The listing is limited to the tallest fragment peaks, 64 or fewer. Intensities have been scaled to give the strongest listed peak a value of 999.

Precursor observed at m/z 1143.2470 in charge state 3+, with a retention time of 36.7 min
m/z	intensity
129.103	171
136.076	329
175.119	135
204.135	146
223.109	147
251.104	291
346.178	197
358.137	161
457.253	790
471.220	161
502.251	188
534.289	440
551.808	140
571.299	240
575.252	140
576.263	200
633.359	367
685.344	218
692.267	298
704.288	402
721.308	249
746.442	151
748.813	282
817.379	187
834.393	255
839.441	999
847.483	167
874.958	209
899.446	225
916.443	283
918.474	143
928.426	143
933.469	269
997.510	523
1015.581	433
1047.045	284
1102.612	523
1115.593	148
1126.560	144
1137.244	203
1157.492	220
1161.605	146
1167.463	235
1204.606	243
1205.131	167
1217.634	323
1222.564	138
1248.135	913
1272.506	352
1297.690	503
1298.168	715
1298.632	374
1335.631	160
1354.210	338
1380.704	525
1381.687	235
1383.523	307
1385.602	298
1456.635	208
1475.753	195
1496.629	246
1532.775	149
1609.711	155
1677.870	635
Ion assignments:
204.135	y2 +GK
534.289	y5 +SKD
633.359	y6 +V
746.442	y7 +I
847.483	y8 +T
1015.581	y10 +PA
1102.612	y11 +S
551.808	y11^2
1217.634	y12 +D
1380.704	y13 +Y
1677.870	y16 +PSI
839.441	y16^2
874.958	y17^2 +A
918.474	y18^2 +S
997.510	y20^2 +GT
1047.045	y21^2 +V
1204.606	y24^2 +SDI
1248.135	y25^2 +S
1354.210	y27^2 +LV
1475.753	y29^2 +NE
1532.775	y30^2 +N
251.104	b2 +YS
834.393	b7
933.469	b8 +V
1222.564	b11 +SSD
129.103	y1-H2O
346.178	b3-H2O
575.252	b5-NH3
704.288	b6-NH3
817.379	b7-NH3
916.443	b8-NH3
223.109	a2
1137.244	precursor-H2O^3
358.137	int NNE
471.220	int LNNE
136.076	Y immonium
What it could be:
1. YSLNNELVSSDIVGTSAPSIYDSPATIVSKDGK 99%
Modifications: none
Molecular formula: C149H239N37O55
Share of listed intensity explained: 60%
Backbone bonds with an ion: 22 of 32
Species: Cellulophaga lytica
Likely interfering peptide: DYTGDHYSEVTDLLGGSYALDNDNENNPNAR (3+, m/z 1143.83): y1 175.119, y4 457.253, y5 571.299, y6 685.344, y8 928.426, y10 1157.492, b10 1167.463, y12 1385.602, y13 1456.635, b13 1496.629, b14 1609.711

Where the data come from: Species in the dataset: Cellulophaga lytica and Pseudosulfitobacter pseudonitzschiae. The study examines how coculture on agar affects the proteomes of the marine bacteria Pseudosulfitobacter pseudonitzschiae SW and Cellulophaga lytica PlyA2, which interact through microbial hitchhiking. Monocultures of each strain and cocultures were grown on rich marine agar, with four biological replicate plates per condition, and analysed by label-free shotgun proteomics. Sample conditions: material: cells from agar colonies; medium: RMAR agar (1.2% agar). The peptides result from digestion with trypsin. Instrument = Orbitrap Exploris 480; fragmentation = HCD.